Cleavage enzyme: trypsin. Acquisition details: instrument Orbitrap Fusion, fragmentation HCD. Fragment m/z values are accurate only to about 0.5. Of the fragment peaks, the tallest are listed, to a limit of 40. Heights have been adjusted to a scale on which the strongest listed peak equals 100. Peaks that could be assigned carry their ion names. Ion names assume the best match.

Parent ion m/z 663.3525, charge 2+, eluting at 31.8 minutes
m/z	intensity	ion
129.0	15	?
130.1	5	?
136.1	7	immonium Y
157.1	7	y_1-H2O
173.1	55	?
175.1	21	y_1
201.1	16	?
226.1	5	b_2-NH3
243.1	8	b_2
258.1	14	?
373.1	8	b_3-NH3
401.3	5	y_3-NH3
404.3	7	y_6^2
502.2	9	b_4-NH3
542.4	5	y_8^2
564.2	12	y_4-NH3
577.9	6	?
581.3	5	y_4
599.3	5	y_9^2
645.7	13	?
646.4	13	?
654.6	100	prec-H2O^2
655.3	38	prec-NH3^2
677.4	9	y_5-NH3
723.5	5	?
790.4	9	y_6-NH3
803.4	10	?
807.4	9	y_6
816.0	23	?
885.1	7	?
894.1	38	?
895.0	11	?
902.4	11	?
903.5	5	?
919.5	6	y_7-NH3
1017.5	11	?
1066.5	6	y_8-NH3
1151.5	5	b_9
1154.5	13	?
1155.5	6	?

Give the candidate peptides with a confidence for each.
1) QNFELLYSRR (near certain)

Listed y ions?
y1, y4, y6, y8 and y9.